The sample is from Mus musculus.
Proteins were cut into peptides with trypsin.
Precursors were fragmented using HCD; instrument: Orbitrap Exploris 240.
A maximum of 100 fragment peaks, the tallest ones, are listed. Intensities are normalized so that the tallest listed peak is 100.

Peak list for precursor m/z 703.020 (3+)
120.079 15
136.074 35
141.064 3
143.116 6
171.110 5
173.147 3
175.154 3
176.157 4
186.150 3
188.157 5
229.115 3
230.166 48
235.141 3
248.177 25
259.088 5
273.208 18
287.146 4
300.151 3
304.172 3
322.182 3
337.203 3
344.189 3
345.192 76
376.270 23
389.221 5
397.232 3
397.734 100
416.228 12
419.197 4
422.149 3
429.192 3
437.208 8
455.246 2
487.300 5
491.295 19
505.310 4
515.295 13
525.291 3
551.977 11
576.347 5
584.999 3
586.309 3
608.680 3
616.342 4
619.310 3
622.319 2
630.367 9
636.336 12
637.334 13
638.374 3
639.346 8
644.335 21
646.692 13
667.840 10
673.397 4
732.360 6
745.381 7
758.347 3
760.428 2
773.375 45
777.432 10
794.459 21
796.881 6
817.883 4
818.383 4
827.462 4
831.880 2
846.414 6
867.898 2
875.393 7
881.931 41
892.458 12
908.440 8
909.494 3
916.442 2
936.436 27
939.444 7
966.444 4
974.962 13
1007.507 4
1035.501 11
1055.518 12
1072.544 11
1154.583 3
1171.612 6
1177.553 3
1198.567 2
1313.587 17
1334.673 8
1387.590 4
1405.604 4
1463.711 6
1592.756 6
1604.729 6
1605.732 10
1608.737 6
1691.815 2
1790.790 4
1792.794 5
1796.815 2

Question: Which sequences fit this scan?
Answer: {"(tmt)-N(deam)AVEEYVYDFRDK(tmt)": "almost certain"}

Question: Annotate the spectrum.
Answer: 120.079: F immonium, 136.074: Y immonium, 143.116: internal AV-CO, 171.110: internal AV, 229.115: internal VE, 230.166: intact tag, 259.088: internal EE, 300.151: internal AVE, 304.172: internal FR, 345.192: b1, 376.270: y1, 389.221: y4-NH3 2+, 397.734: y4 2+, 416.228: b2, 419.197: internal DFR, 422.149: internal EEY, 429.192: internal AVEE, 455.246: y5 2+, 487.300: a3, 491.295: y2, 515.295: b3, 586.309: y7 2+, 616.342: a4, 630.367: y3-NH3, 644.335: b4, 667.840: y8 2+, 732.360: y9 2+, 745.381: a5, 773.375: b5, 777.432: y4-NH3, 794.459: y4, 796.881: y10 2+, 846.414: y11 2+, 881.931: y12 2+, 892.458: y5-NH3, 908.440: a6, 936.436: b6, 1007.507: a7, 1035.501: b7, 1055.518: y6-NH3, 1072.544: y6, 1154.583: y7-NH3, 1171.612: y7, 1198.567: b8, 1313.587: b9, 1334.673: y8, 1463.711: y9, 1592.756: y10, 1691.815: y11

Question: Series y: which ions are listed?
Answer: y1, y2, y4, y5, y6, y7, y8, y9, y10, y11 and y12.

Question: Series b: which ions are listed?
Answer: b1, b2, b3, b4, b5, b6, b7, b8 and b9.

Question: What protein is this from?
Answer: Heat shock 70 kDa protein 4L (Hspa4l, P48722), residues 622 to 634.